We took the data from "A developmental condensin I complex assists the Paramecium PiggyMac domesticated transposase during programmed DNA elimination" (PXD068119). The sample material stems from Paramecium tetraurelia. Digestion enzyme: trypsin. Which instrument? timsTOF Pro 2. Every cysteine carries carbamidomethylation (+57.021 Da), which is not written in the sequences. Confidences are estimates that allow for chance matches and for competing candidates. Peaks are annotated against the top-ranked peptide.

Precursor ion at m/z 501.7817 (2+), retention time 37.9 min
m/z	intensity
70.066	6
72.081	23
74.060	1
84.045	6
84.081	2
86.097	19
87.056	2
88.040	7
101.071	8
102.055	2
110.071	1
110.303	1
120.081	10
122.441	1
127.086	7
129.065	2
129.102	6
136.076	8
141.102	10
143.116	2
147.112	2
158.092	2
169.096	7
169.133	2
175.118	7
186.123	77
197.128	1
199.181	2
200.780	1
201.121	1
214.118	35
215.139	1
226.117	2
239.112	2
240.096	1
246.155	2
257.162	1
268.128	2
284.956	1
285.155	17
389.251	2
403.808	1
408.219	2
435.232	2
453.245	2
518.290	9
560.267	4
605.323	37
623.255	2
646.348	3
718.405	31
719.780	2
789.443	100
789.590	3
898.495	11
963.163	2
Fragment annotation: {"175.118": "y1 +R", "389.251": "y3 +LT", "518.290": "y4 +E", "605.323": "y5 +S", "718.405": "y6 +I", "789.443": "y7 +A", "214.118": "b2 +NV", "285.155": "b3 +A", "158.092": "y1-NH3", "268.128": "b3-NH3", "87.056": "a1", "186.123": "a2", "257.162": "a3", "197.128": "internal LT-H2O", "201.121": "internal IS", "215.139": "internal LT", "72.081": "immonium V", "74.060": "immonium T", "84.045": "immonium E-H2O", "86.097": "immonium L/I", "102.055": "immonium E"}
Sequence: NVAISELTR, 99%
Modified residues: none
Formula: C42H75N13O15
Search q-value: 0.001
Protein: DNA polymerase (GSPATT00008489001, A0CMJ3)
Protein positions: 371-379
Taxon: Paramecium tetraurelia
Observed mass: 1001.549 Da
Order not fixed by the main ion series: N1-V2, L7-T8